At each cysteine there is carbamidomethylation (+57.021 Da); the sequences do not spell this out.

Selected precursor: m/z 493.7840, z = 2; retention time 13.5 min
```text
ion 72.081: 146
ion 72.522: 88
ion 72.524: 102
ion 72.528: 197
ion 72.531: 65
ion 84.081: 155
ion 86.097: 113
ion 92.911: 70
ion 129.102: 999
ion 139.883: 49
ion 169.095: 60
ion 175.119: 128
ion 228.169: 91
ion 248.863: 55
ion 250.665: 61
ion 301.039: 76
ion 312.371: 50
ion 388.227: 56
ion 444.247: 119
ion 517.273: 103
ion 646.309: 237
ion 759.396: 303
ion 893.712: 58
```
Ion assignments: 759.396 [y6] | 646.309 [y5] | 84.081 [imm. K-NH3] | 72.081 [imm. V] | 175.119 [y1] | 444.247 [y7 2+] | 86.097 [imm. L/I] | 517.273 [y4] | 228.169 [b2] | 388.227 [y3]
Interpretation: VKIEENVR (prob. 0.99)
Formula: C42H75N13O14 | Calculated monoisotopic mass: 985.5556 Da | Protein's organism: Nitrospira moscoviensis | Stretches of unproven order: N6-V7

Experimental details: The sample was obtained from Nitrospira moscoviensis. Experimental condition: run type: fraction series; strain: M-1; genome: NZ_CP011801.1; material: cells; medium: NOB mineral salts medium with nitrite; setting: membrane bioreactor, steady state; extract: soluble protein fraction, high pH reversed-phase fractionated; fraction: high pH fraction 8. Digestion enzyme: trypsin. Acquisition was done on Q Exactive.